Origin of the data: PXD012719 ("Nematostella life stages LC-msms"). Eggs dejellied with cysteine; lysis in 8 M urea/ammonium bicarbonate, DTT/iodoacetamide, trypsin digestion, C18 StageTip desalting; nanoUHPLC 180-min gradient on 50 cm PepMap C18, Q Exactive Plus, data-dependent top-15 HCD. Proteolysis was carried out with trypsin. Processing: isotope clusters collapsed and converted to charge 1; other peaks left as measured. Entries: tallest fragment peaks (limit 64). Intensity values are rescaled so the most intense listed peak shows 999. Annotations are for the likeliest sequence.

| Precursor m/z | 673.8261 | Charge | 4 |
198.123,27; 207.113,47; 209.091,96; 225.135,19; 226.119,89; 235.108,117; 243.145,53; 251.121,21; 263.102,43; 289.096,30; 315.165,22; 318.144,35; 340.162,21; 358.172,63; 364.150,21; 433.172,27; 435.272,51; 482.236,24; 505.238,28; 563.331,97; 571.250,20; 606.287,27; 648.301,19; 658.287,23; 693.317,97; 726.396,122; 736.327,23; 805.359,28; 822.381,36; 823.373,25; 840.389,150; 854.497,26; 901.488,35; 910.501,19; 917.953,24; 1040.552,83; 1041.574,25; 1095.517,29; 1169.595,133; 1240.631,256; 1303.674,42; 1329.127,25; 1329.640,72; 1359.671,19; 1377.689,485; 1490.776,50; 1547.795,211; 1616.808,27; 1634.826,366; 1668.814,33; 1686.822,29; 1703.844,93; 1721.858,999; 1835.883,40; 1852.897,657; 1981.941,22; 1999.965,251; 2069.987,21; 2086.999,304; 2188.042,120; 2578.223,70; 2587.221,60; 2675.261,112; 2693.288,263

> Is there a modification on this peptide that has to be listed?
Nope.

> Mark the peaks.
435.27: y3 +FLR, 563.33: y4 +Q, 726.40: y5 +Y, 1040.55: y8 +GEK, 1169.60: y9 +E, 1240.63: y10 +A, 1377.69: y11 +H, 1490.78: y12 +I, 1547.80: y13 +G, 1634.83: y14 +S, 1721.86: y15 +S, 1852.90: y16 +M, 1999.97: y17 +F, 2087.00: y18 +S, 2188.04: y19 +T, 2578.22: y22 +KDF, 243.15: b2 +NK, 358.17: b3 +D, 505.24: b4 +F, 606.29: b5 +T, 693.32: b6 +S, 840.39: b7 +F, 1359.67: y11-H2O, 1616.81: y14-H2O, 1703.84: y15-H2O, 1835.88: y16-NH3, 917.95: y16-H2O²⁺, 1981.94: y17-H2O, 2069.99: y18-NH3, 225.14: b2-H2O, 226.12: b2-NH3, 340.16: b3-H2O, 822.38: b7-H2O, 207.11: int SF-CO, 235.11: int SF, 263.10: int DF, 315.17: int GEK, 364.15: int DFT

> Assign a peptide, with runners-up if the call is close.
NKDFTSFMSSGIHAEGEKYQFLR
Posterior probability: 99%

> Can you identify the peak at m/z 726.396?
At m/z 726.396: y5, corresponding to the last 5 residues (YQFLR), charge 1+.